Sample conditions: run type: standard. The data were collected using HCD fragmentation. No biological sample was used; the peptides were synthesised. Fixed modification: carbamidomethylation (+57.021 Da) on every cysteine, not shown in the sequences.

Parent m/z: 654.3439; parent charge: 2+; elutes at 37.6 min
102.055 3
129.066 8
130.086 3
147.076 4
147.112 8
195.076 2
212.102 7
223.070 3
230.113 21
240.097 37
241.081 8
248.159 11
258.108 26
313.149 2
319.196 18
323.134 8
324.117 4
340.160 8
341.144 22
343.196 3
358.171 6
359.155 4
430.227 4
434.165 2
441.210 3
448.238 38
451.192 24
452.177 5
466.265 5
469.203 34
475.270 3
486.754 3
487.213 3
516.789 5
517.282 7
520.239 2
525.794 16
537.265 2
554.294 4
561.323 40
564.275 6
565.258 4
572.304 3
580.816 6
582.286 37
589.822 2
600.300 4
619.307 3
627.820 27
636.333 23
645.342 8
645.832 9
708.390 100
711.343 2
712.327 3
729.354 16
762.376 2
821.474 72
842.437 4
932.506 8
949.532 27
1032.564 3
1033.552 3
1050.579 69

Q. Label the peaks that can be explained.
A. 147.112 y1 +K, 248.159 y2 +T, 319.196 y3 +A, 448.238 y4 +E, 561.323 y5 +I, 708.390 y6 +F, 821.474 y7 +L, 949.532 y8 +Q, 475.270 y8^2+, 1050.579 y9 +T, 525.794 y9^2+, 589.822 y10^2+ +Q, 258.108 b2 +EQ, 359.155 b3 +T, 487.213 b4 +Q, 600.300 b5 +L, 130.086 y1-NH3, 430.227 y4-H2O, 932.506 y8-NH3, 466.265 y8-H2O^2+, 1032.564 y9-H2O, 1033.552 y9-NH3, 516.789 y9-H2O^2+, 517.282 y9-NH3^2+, 580.816 y10-H2O^2+, 240.097 b2-H2O, 241.081 b2-NH3, 341.144 b3-H2O, 469.203 b4-H2O, 582.286 b5-H2O, 729.354 b6-H2O, 842.437 b7-H2O, 102.055 a1, 230.113 a2, 572.304 a5, 645.342 precursor-H2O^2+, 645.832 precursor-NH3^2+, 340.160 internal QTQ-H2O, 343.196 internal TQL, 358.171 internal QTQ

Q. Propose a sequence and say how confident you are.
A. EQTQLFIEATK
Confidence in the match: very high

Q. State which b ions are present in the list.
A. b2, b3, b4 and b5.

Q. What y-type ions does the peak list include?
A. y1, y2, y3, y4, y5, y6, y7, y8, y9 and y10.

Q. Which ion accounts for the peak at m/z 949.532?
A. Ion y8 is the peak at m/z 949.532: the last 8 residues (QLFIEATK), charge 1+.

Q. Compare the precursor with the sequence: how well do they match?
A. From the calculated m/z, 654.3457, an error of -2.8 ppm follows.